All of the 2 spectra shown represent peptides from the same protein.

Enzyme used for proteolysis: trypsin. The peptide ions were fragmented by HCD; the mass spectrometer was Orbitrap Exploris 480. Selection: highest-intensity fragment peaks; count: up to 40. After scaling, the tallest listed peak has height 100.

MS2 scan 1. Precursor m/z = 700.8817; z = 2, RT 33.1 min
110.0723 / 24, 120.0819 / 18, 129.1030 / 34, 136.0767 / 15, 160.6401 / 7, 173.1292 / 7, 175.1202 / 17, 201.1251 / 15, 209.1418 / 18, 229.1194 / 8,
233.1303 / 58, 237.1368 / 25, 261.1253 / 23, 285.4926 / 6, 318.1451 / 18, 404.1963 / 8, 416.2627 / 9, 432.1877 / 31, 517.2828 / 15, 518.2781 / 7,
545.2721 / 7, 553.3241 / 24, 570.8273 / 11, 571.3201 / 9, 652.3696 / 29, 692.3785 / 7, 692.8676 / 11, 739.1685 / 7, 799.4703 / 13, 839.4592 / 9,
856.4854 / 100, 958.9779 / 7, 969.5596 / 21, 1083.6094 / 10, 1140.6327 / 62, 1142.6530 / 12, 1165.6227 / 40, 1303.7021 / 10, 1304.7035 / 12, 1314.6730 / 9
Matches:
1) PYGNIGFVHLQR	99%
Annotation:
175.1202: y1
416.2627: y3
553.3241: y4
799.4703: y6
856.4854: y7
969.5596: y8
1083.6094: y9
1140.6327: y10
570.8273: y10++
1303.7021: y11
261.1253: b2
318.1451: b3
432.1877: b4
545.2721: b5
839.4592: y7-NH3
233.1303: a2
404.1963: a4
517.2828: a5
692.3785: p-NH3++
209.1418: int. VH-CO
237.1368: int. VH
110.0723: immonium H
120.0819: immonium F
136.0767: immonium Y
1304.7035: y11 M+1

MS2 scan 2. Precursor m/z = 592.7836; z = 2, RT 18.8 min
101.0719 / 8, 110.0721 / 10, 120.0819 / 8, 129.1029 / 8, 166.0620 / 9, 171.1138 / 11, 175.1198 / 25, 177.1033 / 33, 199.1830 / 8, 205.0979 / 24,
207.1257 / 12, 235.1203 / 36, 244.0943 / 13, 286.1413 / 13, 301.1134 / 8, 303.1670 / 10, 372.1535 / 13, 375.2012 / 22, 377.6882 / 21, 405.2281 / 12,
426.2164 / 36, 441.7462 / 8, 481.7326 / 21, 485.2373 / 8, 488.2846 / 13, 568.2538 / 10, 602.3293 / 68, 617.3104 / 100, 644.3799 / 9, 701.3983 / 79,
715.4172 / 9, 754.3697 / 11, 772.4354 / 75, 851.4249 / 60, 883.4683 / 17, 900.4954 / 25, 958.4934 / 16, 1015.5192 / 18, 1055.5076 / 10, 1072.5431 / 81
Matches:
1) GFEPHPDMVR	99%
Annotation:
175.1198: y1
405.2281: y3
617.3104: y5
754.3697: y6
377.6882: y6++
851.4249: y7
426.2164: y7++
205.0979: b2
568.2538: b5
481.7326: y8-H2O++
177.1033: a2
110.0721: immonium H
120.0819: immonium F

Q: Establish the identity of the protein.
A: Uncharacterized protein (C3Y92_02875, A0A4P6HMB9, Solidesulfovibrio carbinolicus).

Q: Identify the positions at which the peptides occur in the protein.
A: PYGNIGFVHLQR (96-107), GFEPHPDMVR (192-201).

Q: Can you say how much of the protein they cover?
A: Residue count: 22 covered of 209 total (11%).